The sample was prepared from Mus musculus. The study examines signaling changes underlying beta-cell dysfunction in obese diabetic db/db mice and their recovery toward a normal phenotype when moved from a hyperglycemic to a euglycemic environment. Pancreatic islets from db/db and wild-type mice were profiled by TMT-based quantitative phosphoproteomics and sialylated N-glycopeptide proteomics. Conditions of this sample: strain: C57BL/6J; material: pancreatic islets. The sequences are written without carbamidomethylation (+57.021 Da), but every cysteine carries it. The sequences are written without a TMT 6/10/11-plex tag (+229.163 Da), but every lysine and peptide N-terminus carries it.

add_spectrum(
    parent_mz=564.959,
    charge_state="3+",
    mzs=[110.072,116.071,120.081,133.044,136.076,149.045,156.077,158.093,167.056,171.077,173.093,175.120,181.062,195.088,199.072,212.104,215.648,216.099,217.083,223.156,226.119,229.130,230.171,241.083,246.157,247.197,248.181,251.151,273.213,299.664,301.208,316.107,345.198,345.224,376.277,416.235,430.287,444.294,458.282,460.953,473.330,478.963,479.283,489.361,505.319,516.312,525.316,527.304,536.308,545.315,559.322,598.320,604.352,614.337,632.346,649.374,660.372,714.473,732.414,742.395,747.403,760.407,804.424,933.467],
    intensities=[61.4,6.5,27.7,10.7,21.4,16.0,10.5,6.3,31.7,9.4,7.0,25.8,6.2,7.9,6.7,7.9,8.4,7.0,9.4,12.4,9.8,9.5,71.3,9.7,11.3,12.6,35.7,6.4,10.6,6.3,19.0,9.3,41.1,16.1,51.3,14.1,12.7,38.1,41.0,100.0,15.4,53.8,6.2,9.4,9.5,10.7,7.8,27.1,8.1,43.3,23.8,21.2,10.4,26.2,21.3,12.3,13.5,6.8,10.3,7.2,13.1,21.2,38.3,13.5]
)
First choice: N(+0.98)ISSQEGSTDVVAR
Assignment confidence: very high
Modifications: deamidation on N1
Elemental formula: C66[13C]4H118N19[15N]O28
Calculated mass: 1691.8529 Da
Source protein: Transmembrane protein 87B (Tmem87b, Q8BKU8)
Location: 160-173
Species: Mus musculus
Neutral mass: 1691.855 Da
Order not fixed by the main ion series: none
Annotation: 175.12 [y1] | 246.16 [y2] | 345.22 [y3] | 444.29 [y4] | 559.32 [y5] | 660.37 [y6] | 747.40 [y7] | 804.42 [y8] | 933.47 [y9] | 345.20 [b1] | 458.28 [b2] | 545.32 [b3] | 632.35 [b4] | 760.41 [b5] | 158.09 [y1-NH3] | 229.13 [y2-NH3] | 527.30 [b3-H2O] | 614.34 [b4-H2O] | 742.40 [b5-H2O] | 430.29 [a2] | 604.35 [a4] | 732.41 [a5] | 230.17 [cleaved tag]